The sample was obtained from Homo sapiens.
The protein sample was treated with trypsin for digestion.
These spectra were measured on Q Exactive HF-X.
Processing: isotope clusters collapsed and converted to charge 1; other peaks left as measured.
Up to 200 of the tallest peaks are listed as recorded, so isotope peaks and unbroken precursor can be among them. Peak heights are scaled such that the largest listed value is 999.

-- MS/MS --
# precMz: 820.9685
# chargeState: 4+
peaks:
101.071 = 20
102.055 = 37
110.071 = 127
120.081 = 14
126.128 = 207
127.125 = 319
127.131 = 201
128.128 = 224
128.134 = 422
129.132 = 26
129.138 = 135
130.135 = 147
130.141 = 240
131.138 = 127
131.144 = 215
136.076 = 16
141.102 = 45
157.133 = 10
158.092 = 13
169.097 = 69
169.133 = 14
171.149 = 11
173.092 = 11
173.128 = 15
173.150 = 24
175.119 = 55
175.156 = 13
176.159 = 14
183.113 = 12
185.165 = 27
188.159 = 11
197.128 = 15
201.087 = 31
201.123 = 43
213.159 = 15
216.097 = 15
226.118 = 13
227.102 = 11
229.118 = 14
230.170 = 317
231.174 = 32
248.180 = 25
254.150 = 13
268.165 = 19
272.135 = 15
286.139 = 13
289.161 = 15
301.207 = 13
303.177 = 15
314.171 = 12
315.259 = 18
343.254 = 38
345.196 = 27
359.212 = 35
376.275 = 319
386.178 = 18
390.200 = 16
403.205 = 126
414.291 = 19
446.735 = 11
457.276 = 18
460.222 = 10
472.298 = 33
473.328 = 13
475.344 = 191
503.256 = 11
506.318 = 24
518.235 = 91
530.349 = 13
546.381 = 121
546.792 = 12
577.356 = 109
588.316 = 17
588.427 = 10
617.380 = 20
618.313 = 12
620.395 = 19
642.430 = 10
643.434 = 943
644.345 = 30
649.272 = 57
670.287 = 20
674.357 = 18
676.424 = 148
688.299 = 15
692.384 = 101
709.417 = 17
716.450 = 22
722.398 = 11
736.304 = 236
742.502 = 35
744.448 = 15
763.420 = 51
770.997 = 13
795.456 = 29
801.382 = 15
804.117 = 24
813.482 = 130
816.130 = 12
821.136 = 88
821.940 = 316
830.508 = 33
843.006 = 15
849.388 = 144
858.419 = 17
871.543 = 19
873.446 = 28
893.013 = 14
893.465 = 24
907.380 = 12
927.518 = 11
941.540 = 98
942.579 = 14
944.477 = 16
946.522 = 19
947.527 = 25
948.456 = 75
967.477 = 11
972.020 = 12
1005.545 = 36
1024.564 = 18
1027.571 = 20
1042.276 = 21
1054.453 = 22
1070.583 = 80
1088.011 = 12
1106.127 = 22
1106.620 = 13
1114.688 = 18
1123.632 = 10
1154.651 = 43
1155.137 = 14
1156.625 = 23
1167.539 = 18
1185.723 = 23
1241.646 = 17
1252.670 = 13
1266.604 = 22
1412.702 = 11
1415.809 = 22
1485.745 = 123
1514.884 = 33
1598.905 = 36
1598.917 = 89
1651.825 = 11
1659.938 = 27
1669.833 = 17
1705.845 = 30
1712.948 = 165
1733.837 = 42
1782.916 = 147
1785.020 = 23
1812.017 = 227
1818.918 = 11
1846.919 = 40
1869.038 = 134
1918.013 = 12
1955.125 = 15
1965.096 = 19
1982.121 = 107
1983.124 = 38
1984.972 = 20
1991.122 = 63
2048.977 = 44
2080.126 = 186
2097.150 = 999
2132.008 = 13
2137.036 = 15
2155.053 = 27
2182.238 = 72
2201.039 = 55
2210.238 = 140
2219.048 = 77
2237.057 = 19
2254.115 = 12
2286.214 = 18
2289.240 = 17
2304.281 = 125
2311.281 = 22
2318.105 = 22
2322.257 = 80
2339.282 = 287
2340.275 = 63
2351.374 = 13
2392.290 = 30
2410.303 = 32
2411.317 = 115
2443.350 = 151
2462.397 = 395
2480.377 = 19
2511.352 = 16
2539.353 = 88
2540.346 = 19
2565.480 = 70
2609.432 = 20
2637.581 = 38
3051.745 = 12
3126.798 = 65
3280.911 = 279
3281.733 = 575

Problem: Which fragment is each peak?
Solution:
101.071: immonium Q
102.055: immonium E
110.071: immonium H
126.128: reporter
127.125: reporter
127.131: reporter
128.128: reporter
128.134: reporter
129.132: reporter
129.138: reporter
130.135: reporter
130.141: reporter
131.138: reporter
131.144: reporter
136.076: immonium Y
141.102: internal PA-CO
169.097: internal PA
169.133: internal VP-CO
173.092: internal EA-CO
197.128: internal VP
201.087: internal EA
201.123: internal LD-CO
229.118: internal LD
230.170: tag ion
231.174: tag ion isotope
268.165: internal VPA
286.139: internal GLD
314.171: internal IEA
315.259: a1
343.254: b1
376.275: y1
475.344: y2
506.318: b2
546.381: y3
577.356: b3
643.434: y4
676.424: b4
742.502: y5
813.482: b5
871.543: y6
941.540: b6
942.579: y7
1070.583: b7
1241.646: b9
1598.905: b10
1712.948: b11
1812.017: b12
1869.038: b13
1965.096: b14-NH3
1982.121: b14
1983.124: b14 isotope
2080.126: b15-NH3
2097.150: b15
2182.238: a16
2210.238: b16
2311.281: a17
2322.257: b17-NH3
2339.282: b17
2340.275: b17 isotope
2392.290: b18-H2O
2410.303: b18
2511.352: a19
2539.353: b19
2540.346: b19 isotope

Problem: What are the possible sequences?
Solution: (+229.16)-LYAVHQEGNK(+229.16)NVGLDIEAEVPAVK(+229.16), 99%

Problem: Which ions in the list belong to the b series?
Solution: b1, b2, b3, b4, b5, b6, b7, b9, b10, b11, b12, b13, b14, b15, b16, b17, b18 and b19.

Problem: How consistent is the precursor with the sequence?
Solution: Using the theoretical m/z of 820.9682, one obtains an error of +0.4 ppm.

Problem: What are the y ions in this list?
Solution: y1, y2, y3, y4, y5, y6 and y7.

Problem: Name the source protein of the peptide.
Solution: T-complex protein 1 subunit theta (CCT8, P50990), residues 467 to 490.